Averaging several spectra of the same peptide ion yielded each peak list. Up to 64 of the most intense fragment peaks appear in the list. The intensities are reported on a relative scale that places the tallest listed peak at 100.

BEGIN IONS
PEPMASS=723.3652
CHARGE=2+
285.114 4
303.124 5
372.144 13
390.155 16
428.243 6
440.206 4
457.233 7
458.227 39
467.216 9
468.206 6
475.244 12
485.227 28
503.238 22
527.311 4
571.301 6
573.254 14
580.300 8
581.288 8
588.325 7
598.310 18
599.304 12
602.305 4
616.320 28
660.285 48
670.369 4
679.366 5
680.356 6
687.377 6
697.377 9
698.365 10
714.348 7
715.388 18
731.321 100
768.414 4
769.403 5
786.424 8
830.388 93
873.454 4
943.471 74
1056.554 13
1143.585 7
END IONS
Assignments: y4 = 458.227 | y5 +D = 573.254 | y6 +S = 660.285 | y7 +A = 731.321 | y8 +V = 830.388 | y9 +L = 943.471 | y10 +L = 1056.554 | y11 +S = 1143.585 | b3 +STN = 303.124 | b4 +S = 390.155 | b5 +L = 503.238 | b6 +L = 616.320 | b7 +V = 715.388 | b8 +A = 786.424 | b9 +S = 873.454 | b3-H2O = 285.114 | b4-H2O = 372.144 | b5-H2O = 485.227 | b6-H2O = 598.310 | b7-H2O = 697.377 | b7-NH3 = 698.365 | b8-H2O = 768.414 | b8-NH3 = 769.403 | a5 = 475.244 | a6 = 588.325 | prec-H2O^2+ = 714.348 | int(NSLL) = 428.243 | b6-H2O 13C = 599.304
Proposed peptide: STNSLLVASDPEGR
Assignment confidence: 99%
Close rivals: n/a
Molecular formula: C59H100N18O24 | Bonds covered: 8 of 13

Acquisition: The origin of the sample is Zea mays. Ion dissociation was performed by CID.